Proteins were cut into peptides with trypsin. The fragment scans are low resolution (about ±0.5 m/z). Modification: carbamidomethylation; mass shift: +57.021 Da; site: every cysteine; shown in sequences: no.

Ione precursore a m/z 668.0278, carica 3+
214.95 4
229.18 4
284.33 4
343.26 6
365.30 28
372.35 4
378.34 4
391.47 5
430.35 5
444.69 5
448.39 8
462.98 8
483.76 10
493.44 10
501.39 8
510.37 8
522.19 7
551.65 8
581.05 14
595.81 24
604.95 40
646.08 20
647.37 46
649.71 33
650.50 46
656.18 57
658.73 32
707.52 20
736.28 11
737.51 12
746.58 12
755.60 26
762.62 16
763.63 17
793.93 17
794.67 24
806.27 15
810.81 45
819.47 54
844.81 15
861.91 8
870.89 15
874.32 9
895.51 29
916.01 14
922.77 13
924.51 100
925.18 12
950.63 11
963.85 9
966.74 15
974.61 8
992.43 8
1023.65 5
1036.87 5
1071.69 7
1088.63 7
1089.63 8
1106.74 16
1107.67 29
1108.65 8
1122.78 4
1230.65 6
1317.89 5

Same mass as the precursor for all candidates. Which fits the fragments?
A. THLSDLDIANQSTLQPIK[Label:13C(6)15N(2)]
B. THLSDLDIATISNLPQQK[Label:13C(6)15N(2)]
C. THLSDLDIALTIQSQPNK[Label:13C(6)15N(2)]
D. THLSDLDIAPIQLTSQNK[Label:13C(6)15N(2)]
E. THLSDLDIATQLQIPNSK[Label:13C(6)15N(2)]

A

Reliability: high
Annotated peaks: y3 (365.30); b8++ (448.39); b9++ (483.76); y4 (493.44); b11-H2O++ (595.81); b11++ (604.95); y6 (707.52); b14-H2O++ (746.58); b14++ (755.60); y7 (794.67); b15++ (819.47); b8 (895.51); b17++ (924.51); y10-H2O (1089.63); y10 (1107.67); y10 M+1 (1108.65)